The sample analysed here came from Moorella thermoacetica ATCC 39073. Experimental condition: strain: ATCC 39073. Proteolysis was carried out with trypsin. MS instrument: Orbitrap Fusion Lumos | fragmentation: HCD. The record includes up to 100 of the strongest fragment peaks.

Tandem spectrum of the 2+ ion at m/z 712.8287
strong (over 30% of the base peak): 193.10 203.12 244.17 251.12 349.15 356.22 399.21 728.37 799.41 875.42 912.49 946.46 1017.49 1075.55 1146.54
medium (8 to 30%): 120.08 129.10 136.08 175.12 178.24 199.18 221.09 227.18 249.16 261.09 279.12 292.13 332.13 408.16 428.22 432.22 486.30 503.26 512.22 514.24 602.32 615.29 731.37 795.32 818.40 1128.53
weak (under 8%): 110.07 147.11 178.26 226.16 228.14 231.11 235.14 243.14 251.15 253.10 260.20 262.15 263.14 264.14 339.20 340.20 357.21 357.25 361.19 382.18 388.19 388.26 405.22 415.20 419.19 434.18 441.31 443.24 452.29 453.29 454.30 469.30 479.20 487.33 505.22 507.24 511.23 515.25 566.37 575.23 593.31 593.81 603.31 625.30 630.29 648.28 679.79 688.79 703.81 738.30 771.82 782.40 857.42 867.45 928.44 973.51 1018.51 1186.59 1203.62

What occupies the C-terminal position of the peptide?
R, arginine.

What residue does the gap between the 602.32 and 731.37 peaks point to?
The spacing comes out at 129.05. That corresponds to glutamate (E), residue mass 129.04.

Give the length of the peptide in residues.
The peptide has 14 residues.

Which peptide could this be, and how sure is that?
{"FMEAAGSEVAAGER": "99%"}

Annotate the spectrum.
175.12: y1 | 361.19: y3 | 432.22: y4 | 503.26: y5 | 602.32: y6 | 731.37: y7 | 818.40: y8 | 875.42: y9 | 946.46: y10 | 1017.49: y11 | 1146.54: y12 | 279.12: b2 | 408.16: b3 | 479.20: b4 | 415.20: y4-NH3 | 857.42: y9-H2O | 928.44: y10-H2O | 1128.53: y12-H2O | 630.29: y13-H2O(2+) | 251.12: a2 | 332.13: int. MEA | 120.08: Imm-F

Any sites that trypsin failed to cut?
No missed sites.

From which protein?
Molybdopterin molybdenumtransferase (Moth_1820, Q2RHG9), residues 137 to 150 (shared; other genes: 1).